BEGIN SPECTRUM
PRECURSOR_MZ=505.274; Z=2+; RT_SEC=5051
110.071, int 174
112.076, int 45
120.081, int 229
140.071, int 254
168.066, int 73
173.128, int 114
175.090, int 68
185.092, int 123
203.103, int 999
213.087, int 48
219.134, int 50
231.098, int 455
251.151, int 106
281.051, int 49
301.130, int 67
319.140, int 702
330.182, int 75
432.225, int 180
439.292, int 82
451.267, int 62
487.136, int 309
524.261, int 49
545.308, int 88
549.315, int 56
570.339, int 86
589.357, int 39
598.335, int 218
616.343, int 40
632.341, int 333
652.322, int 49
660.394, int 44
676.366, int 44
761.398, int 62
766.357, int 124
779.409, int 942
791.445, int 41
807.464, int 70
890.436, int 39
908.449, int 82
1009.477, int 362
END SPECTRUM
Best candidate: MAFADKTLL (prob. 0.85); FGNLLVM(ox)IS (prob. 0.10)
The fragments do not clearly separate these candidates.
PTMs: none | Formula: C46H76N10O13S | Theoretical neutral mass: 1008.5314 Da | Explained intensity: 6% | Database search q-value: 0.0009 | Protein match: Uridine-cytidine kinase-like 1 (UCKL1, Q9NWZ5) | Position in protein: 209-217 | Organism: Homo sapiens | Stretches of unproven order: M1-A2, D5-L9
Peak identities, taking the likeliest candidate:
m/z 120.081: immonium F
m/z 175.090: a2
m/z 589.357: y5
m/z 660.394: y6
m/z 807.464: y7
Another precursor seems to contribute: TEFSIIHY [z=2] - b2 231.098, y2 319.140, y3 432.225, y4 545.308, y5 632.341, y6 779.409, y7 908.449

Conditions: The specimen is from Homo sapiens. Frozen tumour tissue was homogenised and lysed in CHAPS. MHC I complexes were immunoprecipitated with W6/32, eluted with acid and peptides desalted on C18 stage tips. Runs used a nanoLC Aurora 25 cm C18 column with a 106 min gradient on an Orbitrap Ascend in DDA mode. Experimental condition: material: primary tumor tissue (rectum); clinical group: rectum adenocarcinoma; extract: HLA class I peptides (W6/32 immunoprecipitation). Protease digestion: not performed. Recorded on Orbitrap Ascend.